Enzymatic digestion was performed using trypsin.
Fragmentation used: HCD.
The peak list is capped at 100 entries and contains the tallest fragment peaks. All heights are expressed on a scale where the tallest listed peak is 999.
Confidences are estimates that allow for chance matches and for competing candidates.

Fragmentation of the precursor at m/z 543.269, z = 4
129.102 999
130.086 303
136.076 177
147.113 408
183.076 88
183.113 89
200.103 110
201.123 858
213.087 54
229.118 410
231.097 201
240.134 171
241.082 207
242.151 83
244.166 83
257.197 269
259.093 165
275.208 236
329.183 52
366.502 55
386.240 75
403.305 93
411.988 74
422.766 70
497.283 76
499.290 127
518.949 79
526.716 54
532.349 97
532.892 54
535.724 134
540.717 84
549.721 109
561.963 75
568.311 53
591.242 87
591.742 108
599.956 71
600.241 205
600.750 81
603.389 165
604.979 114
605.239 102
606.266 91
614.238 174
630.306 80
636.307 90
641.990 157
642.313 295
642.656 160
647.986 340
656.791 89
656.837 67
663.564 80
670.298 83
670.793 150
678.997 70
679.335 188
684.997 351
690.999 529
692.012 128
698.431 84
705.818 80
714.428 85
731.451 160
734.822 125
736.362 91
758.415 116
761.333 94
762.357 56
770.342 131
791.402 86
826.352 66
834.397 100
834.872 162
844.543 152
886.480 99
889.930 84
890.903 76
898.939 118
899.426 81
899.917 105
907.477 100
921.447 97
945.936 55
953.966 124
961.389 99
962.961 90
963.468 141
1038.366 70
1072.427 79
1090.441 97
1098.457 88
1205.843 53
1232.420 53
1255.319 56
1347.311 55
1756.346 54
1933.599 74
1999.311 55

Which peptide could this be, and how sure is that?
VEEEEERC[Carbamidomethyl]QHLQAEKKK 99%

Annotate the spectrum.
y1 = 147.113, y2 = 275.208, y3 = 403.305, y4 = 532.349, y5 = 603.389, y6 = 731.451, y7 = 844.543, y7++ = 422.766, y12+++ = 518.949, y13+++ = 561.963, y14+++ = 604.979, y15+++ = 647.986, y16+++ = 690.999, b2 = 229.118, y1-H2O = 129.102, y1-NH3 = 130.086, y2-H2O = 257.197, y6-NH3 = 714.428, y15-NH3++ = 962.961, a2 = 201.123, internal AEK = 329.183, internal EKK = 386.240, y15-NH3++ 13C = 963.468

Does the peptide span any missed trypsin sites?
3 found, after R7, K15 and K16.